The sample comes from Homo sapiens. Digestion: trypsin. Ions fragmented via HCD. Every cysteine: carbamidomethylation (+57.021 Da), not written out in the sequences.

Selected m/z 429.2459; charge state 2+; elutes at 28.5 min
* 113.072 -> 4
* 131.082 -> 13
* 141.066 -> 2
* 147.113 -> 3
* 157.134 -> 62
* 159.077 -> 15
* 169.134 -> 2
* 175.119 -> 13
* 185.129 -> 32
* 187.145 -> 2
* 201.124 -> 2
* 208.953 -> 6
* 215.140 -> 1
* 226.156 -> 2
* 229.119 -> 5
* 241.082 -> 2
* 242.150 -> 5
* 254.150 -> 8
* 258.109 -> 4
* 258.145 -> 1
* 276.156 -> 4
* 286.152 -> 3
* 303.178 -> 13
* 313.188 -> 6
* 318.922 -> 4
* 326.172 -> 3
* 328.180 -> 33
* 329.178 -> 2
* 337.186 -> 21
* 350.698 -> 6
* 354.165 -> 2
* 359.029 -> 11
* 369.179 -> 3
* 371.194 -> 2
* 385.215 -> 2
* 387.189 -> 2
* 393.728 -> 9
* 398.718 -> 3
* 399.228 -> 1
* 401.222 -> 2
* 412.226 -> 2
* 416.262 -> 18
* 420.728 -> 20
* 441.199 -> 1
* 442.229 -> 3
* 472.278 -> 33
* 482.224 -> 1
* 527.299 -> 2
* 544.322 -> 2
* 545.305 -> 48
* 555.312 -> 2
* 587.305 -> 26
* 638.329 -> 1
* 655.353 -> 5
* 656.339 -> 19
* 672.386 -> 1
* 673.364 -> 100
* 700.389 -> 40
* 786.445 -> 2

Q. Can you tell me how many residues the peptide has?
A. Its length is 7 residues.

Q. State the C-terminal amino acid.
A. Arginine [R].

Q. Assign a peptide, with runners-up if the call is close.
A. ALQQ(+0.98)LQR, 0.99

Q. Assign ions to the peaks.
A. 157.134 -> a2; 175.119 -> y1; 185.129 -> b2; 242.150 -> internal LQ; 258.109 -> internal QQ(+0.98); 286.152 -> y2-17; 303.178 -> y2; 313.188 -> b3; 337.186 -> y5^2; 371.194 -> internal LQQ(+0.98); 385.215 -> y6-17^2; 393.728 -> y6^2; 416.262 -> y3; 442.229 -> b4; 545.305 -> y4; 555.312 -> b5; 656.339 -> y5-17; 673.364 -> y5; 786.445 -> y6

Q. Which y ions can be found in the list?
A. y1, y2, y3, y4, y5 and y6.

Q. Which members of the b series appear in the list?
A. b2, b3, b4 and b5.